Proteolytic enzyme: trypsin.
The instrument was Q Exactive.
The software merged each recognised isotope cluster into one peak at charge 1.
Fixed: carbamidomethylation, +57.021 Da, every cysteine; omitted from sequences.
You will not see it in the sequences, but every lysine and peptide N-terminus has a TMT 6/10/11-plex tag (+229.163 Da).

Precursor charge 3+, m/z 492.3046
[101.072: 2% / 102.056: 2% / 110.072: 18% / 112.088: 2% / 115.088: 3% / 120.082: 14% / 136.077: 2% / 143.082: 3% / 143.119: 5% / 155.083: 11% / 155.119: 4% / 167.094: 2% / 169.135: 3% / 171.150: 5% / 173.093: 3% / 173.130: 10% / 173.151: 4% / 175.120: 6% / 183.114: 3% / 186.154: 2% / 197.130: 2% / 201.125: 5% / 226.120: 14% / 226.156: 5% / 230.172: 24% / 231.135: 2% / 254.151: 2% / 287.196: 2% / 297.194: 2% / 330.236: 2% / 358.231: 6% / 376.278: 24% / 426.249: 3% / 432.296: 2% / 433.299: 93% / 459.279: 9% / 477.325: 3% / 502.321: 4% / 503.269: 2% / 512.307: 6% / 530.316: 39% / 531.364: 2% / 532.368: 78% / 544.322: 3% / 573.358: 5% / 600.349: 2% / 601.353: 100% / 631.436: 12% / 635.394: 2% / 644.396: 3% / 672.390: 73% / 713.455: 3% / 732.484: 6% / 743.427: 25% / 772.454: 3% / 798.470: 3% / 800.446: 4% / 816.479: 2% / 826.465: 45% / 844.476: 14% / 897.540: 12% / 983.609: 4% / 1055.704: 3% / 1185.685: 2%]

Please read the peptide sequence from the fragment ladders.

Precursor neutral mass is 1473.892 Da (m/z 492.3046, charge state 3+).

The y series goes from the C-terminus, and its starting value is water plus a proton (19.018):
y1 376.278: +357.260 = K(+229.16)
y2 433.299: +57.021 = G
y3 532.368: +99.069 = V
y4 631.436: +99.068 = V
y5 732.484: +101.048 = T
Spacing between the final y ion and MH+: 742.42 = residues left unassigned

b-ion series, N-terminus onward, starting at 1.007 (a proton):
b1 287.196: +286.189 = G with the terminal +229.16
b2 358.231: +71.035 = A
b3 459.279: +101.048 = T
b4 530.316: +71.037 = A
b5 601.353: +71.037 = A
b6 672.390: +71.037 = A
b7 743.427: +71.037 = A
b8 844.476: +101.049 = T

It matches GATAAAATVVGK, which is 1473.892 Da by calculation.

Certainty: very high
Fragment annotation:
601.353: b5
433.299: y2
532.368: y3
672.390: b6
826.465: b8-18
530.316: b4
743.427: b7
230.172: whole tag
376.278: y1
844.476: b8
631.436: y4
155.083: int(AT-18)
173.130: int(TV-28)
459.279: b3
512.307: b4-18
358.231: b2
732.484: y5
201.125: int(TV)
573.358: a5
502.321: a4
173.093: int(AT)
644.396: a6
183.114: int(TV-18)
115.088: int(AA-28)
143.082: int(AA)
287.196: b1
330.236: a2
816.479: a8